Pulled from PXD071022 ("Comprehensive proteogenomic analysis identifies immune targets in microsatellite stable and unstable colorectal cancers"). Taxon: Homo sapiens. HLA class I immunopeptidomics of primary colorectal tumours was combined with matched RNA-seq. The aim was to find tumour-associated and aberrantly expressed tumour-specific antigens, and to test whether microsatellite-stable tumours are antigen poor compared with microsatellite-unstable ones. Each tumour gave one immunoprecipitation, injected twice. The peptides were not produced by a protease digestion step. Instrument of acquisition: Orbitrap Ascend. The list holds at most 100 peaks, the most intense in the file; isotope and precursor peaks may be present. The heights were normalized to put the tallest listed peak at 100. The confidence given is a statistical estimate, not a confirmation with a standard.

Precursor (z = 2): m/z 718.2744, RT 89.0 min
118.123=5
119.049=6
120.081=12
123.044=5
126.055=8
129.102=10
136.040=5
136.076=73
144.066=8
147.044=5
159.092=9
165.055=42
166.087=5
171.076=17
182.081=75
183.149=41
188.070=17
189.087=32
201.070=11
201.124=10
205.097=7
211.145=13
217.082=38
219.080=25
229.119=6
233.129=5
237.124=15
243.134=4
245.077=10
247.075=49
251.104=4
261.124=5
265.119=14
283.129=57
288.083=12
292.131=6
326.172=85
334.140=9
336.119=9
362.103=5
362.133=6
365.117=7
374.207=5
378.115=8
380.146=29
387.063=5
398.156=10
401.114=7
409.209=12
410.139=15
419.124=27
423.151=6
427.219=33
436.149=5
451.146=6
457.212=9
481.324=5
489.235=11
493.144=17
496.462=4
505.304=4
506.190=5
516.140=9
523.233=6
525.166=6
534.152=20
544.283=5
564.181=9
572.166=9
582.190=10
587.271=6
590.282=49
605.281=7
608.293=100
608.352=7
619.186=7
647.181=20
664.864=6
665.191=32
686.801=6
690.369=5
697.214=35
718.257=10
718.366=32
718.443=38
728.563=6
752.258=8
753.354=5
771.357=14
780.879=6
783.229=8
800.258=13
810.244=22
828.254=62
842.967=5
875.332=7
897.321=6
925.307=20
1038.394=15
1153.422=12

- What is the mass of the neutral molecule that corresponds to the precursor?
  M = (m/z − 1.00728) × 2 = 1434.534 Da.

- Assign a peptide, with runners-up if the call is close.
  MDMDGDYPIDTY (confidence 0.99)

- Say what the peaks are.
  136.08 is imm Y | 182.08 is y1 | 183.15 is internal-PI-CO | 189.09 is internal-DT-CO | 201.12 is internal-ID-CO | 211.15 is internal-PI | 217.08 is internal-DT | 219.08 is a2 | 229.12 is internal-ID | 233.13 is internal-YP-CO | 247.08 is b2 | 261.12 is internal-YP | 265.12 is y2-H2O | 283.13 is y2 | 288.08 is internal-DGD | 326.17 is internal-PID | 336.12 is internal-GDY | 362.10 is internal-DMD | 374.21 is internal-YPI | 378.12 is b3 | 380.15 is y3-H2O | 398.16 is y3 | 419.12 is internal-DMDG | 427.22 is internal-PIDT | 451.15 is internal-DGDY | 489.24 is internal-DYPI | 493.14 is b4 | 590.28 is y5-H2O | 608.29 is y5 | 647.18 is b6-H2O | 665.19 is b6 | 753.35 is y6-H2O | 771.36 is y6 | 800.26 is a7 | 810.24 is b7-H2O | 828.25 is b7 | 925.31 is b8 | 1038.39 is b9 | 1153.42 is b10

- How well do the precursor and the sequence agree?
  m/z (calc) = 718.2732; error = +1.6 ppm.

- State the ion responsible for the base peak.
  mz=608.293; ion=y5; description=the last 5 residues (PIDTY), charge 1+